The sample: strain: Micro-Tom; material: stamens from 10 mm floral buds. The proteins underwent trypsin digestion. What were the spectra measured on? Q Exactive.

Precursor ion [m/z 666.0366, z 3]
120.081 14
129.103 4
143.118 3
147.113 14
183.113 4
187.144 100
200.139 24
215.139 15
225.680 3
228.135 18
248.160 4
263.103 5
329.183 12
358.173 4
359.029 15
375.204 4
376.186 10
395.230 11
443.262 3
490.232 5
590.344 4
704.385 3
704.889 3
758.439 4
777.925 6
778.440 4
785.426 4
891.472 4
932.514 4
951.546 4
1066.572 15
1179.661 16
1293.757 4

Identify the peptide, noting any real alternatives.
TLNLFDILDSEKLVFTK - 0.99

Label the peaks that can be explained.
147.113 [y1]; 248.160 [y2]; 395.230 [y3]; 951.546 [y8]; 1066.572 [y9]; 1179.661 [y10]; 590.344 [y10++]; 704.385 [y12++]; 777.925 [y13++]; 891.472 [y15++]; 215.139 [b2]; 329.183 [b3]; 129.103 [y1-H2O]; 187.144 [a2]; 200.139 [internal LN-CO]; 228.135 [internal LN]; 263.103 [internal FD]; 375.204 [internal NLF]; 376.186 [internal LFD]; 490.232 [internal NLFD]; 120.081 [Imm-F]; 704.889 [y12++ iso1]